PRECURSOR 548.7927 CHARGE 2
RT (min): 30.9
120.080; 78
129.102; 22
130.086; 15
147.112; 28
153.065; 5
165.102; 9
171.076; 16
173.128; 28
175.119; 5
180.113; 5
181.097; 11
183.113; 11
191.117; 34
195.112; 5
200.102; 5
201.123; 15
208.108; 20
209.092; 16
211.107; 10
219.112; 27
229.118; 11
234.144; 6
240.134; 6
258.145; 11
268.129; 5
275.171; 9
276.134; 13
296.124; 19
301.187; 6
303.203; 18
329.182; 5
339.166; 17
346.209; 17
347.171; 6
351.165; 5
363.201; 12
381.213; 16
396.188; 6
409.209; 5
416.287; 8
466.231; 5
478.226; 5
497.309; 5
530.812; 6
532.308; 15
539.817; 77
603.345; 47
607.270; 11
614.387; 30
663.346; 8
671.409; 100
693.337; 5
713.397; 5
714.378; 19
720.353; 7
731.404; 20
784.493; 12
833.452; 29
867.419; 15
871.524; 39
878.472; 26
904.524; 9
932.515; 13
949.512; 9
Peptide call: FAFQASVAQK (confidence 99%)
Mods: none | Formula: C51H77N13O14 | Mass error: -0.4 ppm | Backbone bonds with an ion: 8 of 9 | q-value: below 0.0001 | Taxon: Saccharomyces cerevisiae | Precursor neutral mass: 1095.571 Da | Order taken from the database: S6-V7
Fragment matches: 147.112 [y(1)] | 275.171 [y(2)] | 346.209 [y(3)] | 532.308 [y(5)] | 603.345 [y(6)] | 731.404 [y(7)] | 878.472 [y(8)] | 949.512 [y(9)] | 219.112 [b(2)] | 129.102 [y(1)-H2O] | 130.086 [y(1)-NH3] | 258.145 [y(2)-NH3] | 329.182 [y(3)-NH3] | 713.397 [y(7)-H2O] | 714.378 [y(7)-NH3] | 191.117 [a(2)] | 347.171 [internal AFQ] | 120.080 [immonium F]

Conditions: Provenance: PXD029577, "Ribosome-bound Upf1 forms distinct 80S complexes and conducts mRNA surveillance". The material is from Saccharomyces cerevisiae. The sample: method: Orbitrap Fusion Lumos, C-terminal FLAG tag dataset. Protease for the digest: trypsin.